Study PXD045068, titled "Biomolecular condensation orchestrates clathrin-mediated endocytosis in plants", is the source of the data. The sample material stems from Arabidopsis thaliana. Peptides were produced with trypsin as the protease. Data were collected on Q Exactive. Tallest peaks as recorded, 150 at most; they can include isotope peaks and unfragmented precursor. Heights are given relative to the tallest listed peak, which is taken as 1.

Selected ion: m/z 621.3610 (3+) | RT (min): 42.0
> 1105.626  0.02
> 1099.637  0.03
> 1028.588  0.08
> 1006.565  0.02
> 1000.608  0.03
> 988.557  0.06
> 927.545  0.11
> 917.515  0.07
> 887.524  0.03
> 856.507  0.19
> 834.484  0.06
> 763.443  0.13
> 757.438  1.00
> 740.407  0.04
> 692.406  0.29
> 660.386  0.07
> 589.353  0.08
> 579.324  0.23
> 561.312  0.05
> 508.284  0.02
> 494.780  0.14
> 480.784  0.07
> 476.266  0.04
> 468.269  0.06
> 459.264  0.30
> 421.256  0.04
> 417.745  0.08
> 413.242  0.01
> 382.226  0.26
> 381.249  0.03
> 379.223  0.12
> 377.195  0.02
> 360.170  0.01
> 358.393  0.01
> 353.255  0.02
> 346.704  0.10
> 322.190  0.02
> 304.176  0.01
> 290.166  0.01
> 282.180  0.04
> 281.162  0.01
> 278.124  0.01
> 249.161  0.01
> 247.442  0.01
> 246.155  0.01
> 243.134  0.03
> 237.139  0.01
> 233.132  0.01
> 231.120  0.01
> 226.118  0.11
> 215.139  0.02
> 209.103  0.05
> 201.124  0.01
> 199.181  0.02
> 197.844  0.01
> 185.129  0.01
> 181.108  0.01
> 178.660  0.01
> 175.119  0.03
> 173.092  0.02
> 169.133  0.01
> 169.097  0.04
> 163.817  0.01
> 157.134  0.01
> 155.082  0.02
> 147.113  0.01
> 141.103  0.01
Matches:
- HAIVSAIAATAVPALVMAR (prob. 0.99)
Modifications: none
Calculated monoisotopic mass: 1861.0608 Da
Error: +0.2 ppm
Backbone bonds with an ion: 17 of 18
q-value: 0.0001
Peaks accounted for: [(757.438, "y7"), (459.264, "b10-H2O(2+)"), (692.406, "b7"), (382.226, "b8(2+)"), (579.324, "b6"), (856.507, "y8"), (494.780, "b11-H2O(2+)"), (763.443, "b8"), (379.223, "y7(2+)"), (927.545, "y9"), (346.704, "b7(2+)"), (1028.588, "y10"), (589.353, "y5"), (417.745, "b9(2+)"), (660.386, "y6"), (917.515, "b10-H2O"), (988.557, "b11-H2O"), (834.484, "b9"), (468.269, "b10(2+)"), (561.312, "b6-H2O"), (209.103, "b2"), (421.256, "b4"), (282.180, "PAL internal"), (740.407, "y7-NH3"), (476.266, "y4"), (169.097, "PA internal"), (1099.637, "y11"), (175.119, "y1"), (381.249, "VPAL internal"), (155.082, "AT-H2O internal"), (322.190, "b3"), (173.092, "AT internal"), (377.195, "y3"), (1006.565, "b11"), (1105.626, "b12"), (508.284, "b5"), (304.176, "b3-H2O"), (360.170, "y3-NH3"), (141.103, "PA-CO internal"), (281.162, "b6-H2O(2+)"), (185.129, "AI internal"), (246.155, "y2"), (290.166, "b6(2+)"), (181.108, "a2"), (157.134, "AI-CO internal")]